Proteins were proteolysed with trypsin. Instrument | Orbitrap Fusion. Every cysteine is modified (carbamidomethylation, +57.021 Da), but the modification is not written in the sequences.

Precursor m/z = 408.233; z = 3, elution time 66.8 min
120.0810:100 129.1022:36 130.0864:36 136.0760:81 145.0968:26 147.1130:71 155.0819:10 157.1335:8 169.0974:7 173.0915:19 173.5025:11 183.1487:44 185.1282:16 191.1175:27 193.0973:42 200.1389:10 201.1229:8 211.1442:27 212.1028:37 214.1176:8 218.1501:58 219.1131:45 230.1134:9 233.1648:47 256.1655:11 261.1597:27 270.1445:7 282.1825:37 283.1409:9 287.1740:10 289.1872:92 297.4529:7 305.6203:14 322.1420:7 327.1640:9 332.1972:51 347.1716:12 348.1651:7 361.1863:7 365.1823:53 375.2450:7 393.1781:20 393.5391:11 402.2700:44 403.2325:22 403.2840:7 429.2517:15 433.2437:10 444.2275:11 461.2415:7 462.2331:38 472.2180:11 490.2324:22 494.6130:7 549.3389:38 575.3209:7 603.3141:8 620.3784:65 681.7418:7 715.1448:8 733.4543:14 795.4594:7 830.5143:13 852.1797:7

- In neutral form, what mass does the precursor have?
  The expression (m/z − 1.00728) × 3 evaluates to 1221.677 Da.

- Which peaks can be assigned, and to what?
  147.1130  y1 +K
218.1501  y2 +A
289.1872  y3 +A
145.0968  y3++
402.2700  y4 +I
549.3389  y5 +F
620.3784  y6 +A
733.4543  y7 +L
830.5143  y8 +P
173.0915  b2 +AT
230.1134  b3 +G
393.1781  b4 +Y
490.2324  b5 +P
603.3141  b6 +L
129.1022  y1-H2O
130.0864  y1-NH3
200.1389  y2-H2O
201.1229  y2-NH3
155.0819  b2-H2O
212.1028  b3-H2O
472.2180  b5-H2O
365.1823  a4
462.2331  a5
575.3209  a6
157.1335  int. LA-CO
183.1487  int. PL-CO
185.1282  int. LA
191.1175  int. AF-CO
211.1442  int. PL
219.1131  int. AF
233.1648  int. FI-CO
256.1655  int. IAA
261.1597  int. FI
282.1825  int. PLA
322.1420  int. TGY
332.1972  int. LAF
403.2325  int. AFIA
429.2517  int. PLAF
120.0810  immonium F
136.0760  immonium Y

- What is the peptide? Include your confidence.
  ATGYPLAFIAAK
ID confidence: high

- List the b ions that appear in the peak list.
  b2, b3, b4, b5 and b6.

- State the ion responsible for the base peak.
  The peak at m/z 120.0810 comes from immonium F, that is, the immonium ion of phenylalanine.

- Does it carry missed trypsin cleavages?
  It has none.